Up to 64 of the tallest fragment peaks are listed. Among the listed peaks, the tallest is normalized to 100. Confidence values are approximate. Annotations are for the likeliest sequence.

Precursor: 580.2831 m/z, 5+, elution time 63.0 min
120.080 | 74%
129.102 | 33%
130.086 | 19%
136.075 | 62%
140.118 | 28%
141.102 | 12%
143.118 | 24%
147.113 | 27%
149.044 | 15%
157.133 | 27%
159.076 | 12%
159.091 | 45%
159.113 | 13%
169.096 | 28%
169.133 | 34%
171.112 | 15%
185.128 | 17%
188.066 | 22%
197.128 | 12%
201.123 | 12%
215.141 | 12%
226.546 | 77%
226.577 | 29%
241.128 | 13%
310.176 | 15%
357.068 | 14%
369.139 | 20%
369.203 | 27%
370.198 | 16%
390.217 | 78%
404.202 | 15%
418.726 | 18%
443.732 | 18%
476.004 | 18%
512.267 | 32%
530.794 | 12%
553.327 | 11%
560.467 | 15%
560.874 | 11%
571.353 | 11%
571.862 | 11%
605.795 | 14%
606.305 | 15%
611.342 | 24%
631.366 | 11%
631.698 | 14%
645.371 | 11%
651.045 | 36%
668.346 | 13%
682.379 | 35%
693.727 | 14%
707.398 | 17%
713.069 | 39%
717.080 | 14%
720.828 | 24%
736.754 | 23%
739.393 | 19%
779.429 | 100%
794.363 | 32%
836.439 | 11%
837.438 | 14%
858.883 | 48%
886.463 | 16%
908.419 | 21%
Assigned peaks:
* 369.203 = y3
* 553.327 = y5
* 668.346 = y6
* 605.795 = y11++
* 404.202 = y11+++
* 720.828 = y13++
* 794.363 = y14++
* 858.883 = y15++
* 908.419 = y16++
* 197.128 = b2
* 169.133 = a2
* 120.080 = F immonium
* 136.075 = Y immonium
Putative peptide: VPPRPPGYAFVEFDDARDAEDAIHGR (90%)
Formula: C129H189N37O40 | Calculated monoisotopic mass: 2896.3893 Da | Mass error: -3.5 ppm | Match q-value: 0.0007 | Neutral mass: 2896.379 Da | Stretches of unproven order: V1-P2, P3-F10, A16-E20, A22-I23, H24-R26

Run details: The sample was obtained from Arabidopsis thaliana. Proteins were proteolysed with trypsin. Spectra were recorded on Orbitrap Exploris 480 using HCD fragmentation.